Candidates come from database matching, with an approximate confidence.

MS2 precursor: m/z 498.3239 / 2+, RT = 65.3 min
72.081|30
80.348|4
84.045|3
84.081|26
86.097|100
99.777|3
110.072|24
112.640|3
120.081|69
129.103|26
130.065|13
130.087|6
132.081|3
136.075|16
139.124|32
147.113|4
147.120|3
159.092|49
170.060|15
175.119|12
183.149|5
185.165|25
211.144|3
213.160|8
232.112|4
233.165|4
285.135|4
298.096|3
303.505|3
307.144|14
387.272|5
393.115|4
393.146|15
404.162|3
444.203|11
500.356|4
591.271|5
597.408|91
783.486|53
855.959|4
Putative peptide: IVWPILVR
Estimated probability: 99%
Lower-ranked matches: none in contention
Calculated mass: 994.6328 Da
Precursor error: +0.5 ppm
Species: Schistosoma mansoni
Stretches of unproven order: I1-V2, L6-V7
Fragment matches:
175.119: y(1)+
387.272: y(3)+
500.356: y(4)+
597.408: y(5)+
783.486: y(6)+
213.160: b(2)+
185.165: a(2)+
183.149: int. PI-CO
211.144: int. PI
72.081: imm(V)
86.097: imm(L/I)
159.092: imm(W)

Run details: The sample material stems from Schistosoma mansoni. Protease used: trypsin.